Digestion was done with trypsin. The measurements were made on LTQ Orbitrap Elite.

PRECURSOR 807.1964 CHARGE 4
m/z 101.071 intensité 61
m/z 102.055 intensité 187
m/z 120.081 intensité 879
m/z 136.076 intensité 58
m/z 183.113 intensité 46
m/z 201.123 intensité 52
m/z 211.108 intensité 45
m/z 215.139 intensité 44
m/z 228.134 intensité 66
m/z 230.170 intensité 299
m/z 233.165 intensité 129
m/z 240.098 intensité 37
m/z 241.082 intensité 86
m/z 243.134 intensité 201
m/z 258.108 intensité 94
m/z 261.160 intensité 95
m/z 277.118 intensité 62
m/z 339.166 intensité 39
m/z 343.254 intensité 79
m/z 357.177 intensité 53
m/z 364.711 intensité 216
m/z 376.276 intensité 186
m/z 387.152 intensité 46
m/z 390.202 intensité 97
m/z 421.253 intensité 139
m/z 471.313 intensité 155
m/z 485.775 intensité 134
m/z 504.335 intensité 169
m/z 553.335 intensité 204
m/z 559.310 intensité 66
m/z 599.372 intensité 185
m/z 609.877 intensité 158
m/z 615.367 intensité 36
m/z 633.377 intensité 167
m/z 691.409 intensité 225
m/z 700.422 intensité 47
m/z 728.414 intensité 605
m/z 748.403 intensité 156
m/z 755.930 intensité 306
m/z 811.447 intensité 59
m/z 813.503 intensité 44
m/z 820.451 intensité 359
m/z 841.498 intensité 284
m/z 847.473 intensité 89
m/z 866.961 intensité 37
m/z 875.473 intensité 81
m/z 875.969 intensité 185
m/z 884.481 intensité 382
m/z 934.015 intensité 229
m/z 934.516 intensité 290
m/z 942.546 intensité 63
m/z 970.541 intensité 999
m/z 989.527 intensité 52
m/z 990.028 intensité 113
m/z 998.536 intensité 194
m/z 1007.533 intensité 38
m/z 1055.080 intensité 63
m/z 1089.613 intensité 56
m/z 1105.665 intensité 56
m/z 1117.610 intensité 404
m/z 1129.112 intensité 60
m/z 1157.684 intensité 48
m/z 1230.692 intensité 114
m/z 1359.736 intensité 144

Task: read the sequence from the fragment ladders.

Precursor m/z 807.1964, charge 4+, neutral mass 3224.756 Da.

y ions in order from the C-terminus, measured from water plus a proton (19.018):
y1 376.276: +357.258 = K(+229.16)
y2 504.335: +128.059 = Q
y3 633.377: +129.042 = E
y4 748.403: +115.026 = D
y5 1105.665: +357.262 = K(+229.16)
Gap from the last y ion to MH+: 2120.10 = residues not identified by this step

In the b series, reading runs from the N-terminus and begins at a proton (1.007):
b1 343.254: +342.247 = L/I with the terminal +229.16
b2 471.313: +128.059 = Q
b3 599.372: +128.059 = Q
b4 728.414: +129.042 = E
b5 841.498: +113.084 = L/I
b6 970.541: +129.043 = E
b7 1117.610: +147.069 = F
b8 1230.692: +113.082 = L/I
b9 1359.736: +129.044 = E

b 1359.736 plus y 1105.665 differs from the neutral mass plus two protons by 761.37 = residues not identified by this step

The steps fix (tmt)-LQQELEFLE{761.37}K(tmt)DEQK(tmt), where a mass stands for residues that they leave open. I and L are not distinguished.

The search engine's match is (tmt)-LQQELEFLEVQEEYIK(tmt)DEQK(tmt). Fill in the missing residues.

- VQEEYI: calculated 761.360, observed 761.37
Whole peptide: calculated 3224.743 Da, measured 3224.756.

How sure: confident, 99%
Peak assignments: 970.541 b6, 120.081 immonium F, 728.414 b4, 1117.610 b7, 884.481 y10^2, 820.451 y9^2, 755.930 y8^2, 230.170 tag ion, 934.516 y11^2+i, 841.498 b5, 934.015 y11^2, 691.409 y7^2, 553.335 y5^2, 243.134 EL internal, 998.536 y12^2, 102.055 immonium E, 376.276 y1, 599.372 b3, 875.969 y10-NH3^2, 504.335 y2, 633.377 y3, 609.877 y6^2, 748.403 y4, 471.313 b2, 1359.736 b9, 233.165 FL-CO internal, 1230.692 b8, 990.028 y12-NH3^2, 390.202 LEF internal, 261.160 FL internal, 258.108 QE internal, 875.473 y10-H2O^2, 343.254 b1, 228.134 VQ internal, 1055.080 y13^2, 942.546 a6, 277.118 EF internal, 101.071 immonium Q, 811.447 y9-H2O^2, 136.076 immonium Y, 1105.665 y5, 1089.613 a7, 357.177 EVQ internal, 989.527 y12-H2O^2, 700.422 a4, 387.152 QEE internal, 813.503 a5, 215.139 EL-CO internal, 339.166 EVQ-H2O internal, 240.098 QE-H2O internal, 615.367 y3-H2O